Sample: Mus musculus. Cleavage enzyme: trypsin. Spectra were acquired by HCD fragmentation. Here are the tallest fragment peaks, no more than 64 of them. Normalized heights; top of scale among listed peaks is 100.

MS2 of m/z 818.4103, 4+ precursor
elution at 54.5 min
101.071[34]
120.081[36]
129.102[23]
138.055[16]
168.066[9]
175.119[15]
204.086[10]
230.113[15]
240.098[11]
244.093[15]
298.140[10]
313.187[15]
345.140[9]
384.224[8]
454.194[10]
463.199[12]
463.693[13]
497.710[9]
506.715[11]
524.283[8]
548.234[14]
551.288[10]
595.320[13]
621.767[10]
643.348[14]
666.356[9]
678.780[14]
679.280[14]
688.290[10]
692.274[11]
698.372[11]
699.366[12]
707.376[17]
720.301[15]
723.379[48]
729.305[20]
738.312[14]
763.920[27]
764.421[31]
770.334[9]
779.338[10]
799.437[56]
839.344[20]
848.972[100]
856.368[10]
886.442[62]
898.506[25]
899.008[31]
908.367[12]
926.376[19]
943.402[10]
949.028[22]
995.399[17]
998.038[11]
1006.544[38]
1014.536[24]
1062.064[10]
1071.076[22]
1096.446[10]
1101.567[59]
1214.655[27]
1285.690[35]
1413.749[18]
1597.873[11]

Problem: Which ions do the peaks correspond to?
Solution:
- 175.119: y(1)
- 524.283: y(4)
- 595.320: y(5)
- 666.356: y(6)
- 723.379: y(7)
- 886.442: y(8)
- 1014.536: y(9)
- 1101.567: y(10)
- 551.288: y(10)++
- 1214.655: y(11)
- 1285.690: y(12)
- 643.348: y(12)++
- 1413.749: y(13)
- 707.376: y(13)++
- 763.920: y(14)++
- 1597.873: y(15)
- 799.437: y(15)++
- 848.972: y(16)++
- 898.506: y(17)++
- 949.028: y(18)++
- 1006.544: y(19)++
- 856.368: b(8)
- 943.402: b(9)
- 738.312: b(14)++
- 698.372: y(13)-H2O++
- 998.038: y(19)-NH3++
- 1062.064: y(20)-NH3++
- 240.098: b(2)-NH3
- 692.274: b(7)-NH3
- 839.344: b(8)-NH3
- 926.376: b(9)-NH3
- 463.199: b(9)-H2O++
- 463.693: b(9)-NH3++
- 506.715: b(10)-H2O++
- 621.767: b(12)-NH3++
- 678.780: b(13)-H2O++
- 679.280: b(13)-NH3++
- 729.305: b(14)-H2O++
- 779.338: b(15)-NH3++
- 101.071: a(1)
- 230.113: TQ internal
- 244.093: QD internal
- 313.187: ALQ internal
- 345.140: TQD internal
- 384.224: ALQA internal
- 120.081: imm(F)
- 764.421: y(14)++ M+1
- 899.008: y(17)++ M+1

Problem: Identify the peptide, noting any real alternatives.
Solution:
1) QQNSHGGFSSTQDTVVALQALSKYGAATFTR [confident]

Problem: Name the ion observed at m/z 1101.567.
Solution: The ion observed at m/z 1101.567 is y(10). It represents the last 10 residues (SKYGAATFTR), charge 1+.

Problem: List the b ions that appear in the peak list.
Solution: b8, b9 and b14.